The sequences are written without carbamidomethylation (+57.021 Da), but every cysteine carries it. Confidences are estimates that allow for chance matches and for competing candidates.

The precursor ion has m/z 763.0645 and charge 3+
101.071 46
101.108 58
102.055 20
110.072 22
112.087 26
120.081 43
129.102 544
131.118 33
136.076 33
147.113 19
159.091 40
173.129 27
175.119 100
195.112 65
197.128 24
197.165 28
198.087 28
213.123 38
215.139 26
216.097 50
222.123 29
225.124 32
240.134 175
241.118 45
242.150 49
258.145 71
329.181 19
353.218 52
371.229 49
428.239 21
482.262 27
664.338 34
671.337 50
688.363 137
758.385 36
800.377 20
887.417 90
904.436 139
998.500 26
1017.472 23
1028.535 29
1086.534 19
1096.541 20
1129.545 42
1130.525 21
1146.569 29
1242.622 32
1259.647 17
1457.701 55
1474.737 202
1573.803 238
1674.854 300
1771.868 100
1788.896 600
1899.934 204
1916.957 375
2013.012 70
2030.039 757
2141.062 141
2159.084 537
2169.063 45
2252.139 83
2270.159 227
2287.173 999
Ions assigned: 175.12: y1; 688.36: y5; 904.44: y7; 1146.57: y9; 1259.65: y10; 1474.74: y12; 1573.80: y13; 1674.85: y14; 1788.90: y15; 1916.96: y16; 2030.04: y17; 2159.08: y18; 258.15: b2; 371.23: b3; 1028.54: b9; 428.24: y3-NH3; 671.34: y5-NH3; 800.38: y6-NH3; 887.42: y7-NH3; 1129.55: y9-NH3; 1242.62: y10-NH3; 1457.70: y12-NH3; 1771.87: y15-NH3; 1899.93: y16-NH3; 2013.01: y17-NH3; 2141.06: y18-H2O; 240.13: b2-H2O; 241.12: b2-NH3; 353.22: b3-H2O; 482.26: b4-NH3; 101.11: a1; 2287.17: precursor; 198.09: internal-NT-H2O; 216.10: internal-NT; 242.15: internal-LQ; 329.18: internal-SQL; 101.07: imm(Q); 102.06: imm(E); 112.09: imm(R-NH3); 159.09: imm(W)
Leading candidate: KELQNTVSQLLESEGWNRR - 99%
Modified residues: none; Calculated mass: 2286.1717 Da; Intensity explained: 80%; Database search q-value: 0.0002; Precursor neutral mass: 2286.172 Da

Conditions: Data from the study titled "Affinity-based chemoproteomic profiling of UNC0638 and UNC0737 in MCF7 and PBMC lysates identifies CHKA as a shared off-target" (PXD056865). The biological material was derived from Homo sapiens. Experimental condition: strain: MCF7; material: whole cell lysate; extract: affinity pull-down on immobilised UNC0965 (biotinylated UNC0638). Proteins were cut into peptides with trypsin. Spectrometer: Q Exactive. Peaks come from MaxQuant's processed lists, in which most multiply charged fragments are given as 1+.